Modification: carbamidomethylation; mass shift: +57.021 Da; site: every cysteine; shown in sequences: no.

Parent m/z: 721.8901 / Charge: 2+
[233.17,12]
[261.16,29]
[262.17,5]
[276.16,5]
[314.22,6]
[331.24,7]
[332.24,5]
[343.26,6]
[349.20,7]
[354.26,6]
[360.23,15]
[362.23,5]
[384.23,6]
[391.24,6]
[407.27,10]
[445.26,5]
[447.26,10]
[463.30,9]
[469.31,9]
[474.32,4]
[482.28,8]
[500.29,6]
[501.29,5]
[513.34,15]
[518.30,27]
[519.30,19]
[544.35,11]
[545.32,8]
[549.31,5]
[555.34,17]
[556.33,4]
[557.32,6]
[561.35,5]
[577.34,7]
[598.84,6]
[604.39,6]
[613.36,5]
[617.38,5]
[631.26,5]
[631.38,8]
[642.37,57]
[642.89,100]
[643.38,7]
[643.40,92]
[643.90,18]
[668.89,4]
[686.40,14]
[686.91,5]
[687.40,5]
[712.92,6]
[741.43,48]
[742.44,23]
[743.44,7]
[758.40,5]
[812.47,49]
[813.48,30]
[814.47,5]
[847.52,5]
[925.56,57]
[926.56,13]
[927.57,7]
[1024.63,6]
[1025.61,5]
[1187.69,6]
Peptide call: ASPYVIAVSSHGVR
Posterior probability: 0.99
Elemental formula: C64H103N19O19
Precursor error: -1.5 ppm
Intensity explained: 55%
Protein match: High-affinity glutamine permease (GNP1, P48813)
Location: 418-431
Species: Saccharomyces cerevisiae
Neutral mass: 1441.766 Da
Fragment matches:
331.24: y(3)
555.34: y(5)
642.37: y(6)
741.43: y(7)
812.47: y(8)
925.56: y(9)
463.30: y(9) 2+
1024.63: y(10)
1187.69: y(11)
642.89: y(12) 2+
686.40: y(13) 2+
518.30: b(5)
631.38: b(6)
314.22: y(3)-NH3
500.29: b(5)-H2O
613.36: b(6)-H2O
391.24: a(4)
712.92: parent-H2O 2+
556.33: y(5) iso1
742.44: y(7) iso1
813.48: y(8) iso1
926.56: y(9) iso1

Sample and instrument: The biological source of the sample is Saccharomyces cerevisiae. enzyme=trypsin. Fragment masses are of low resolution, good to about 0.5 m/z.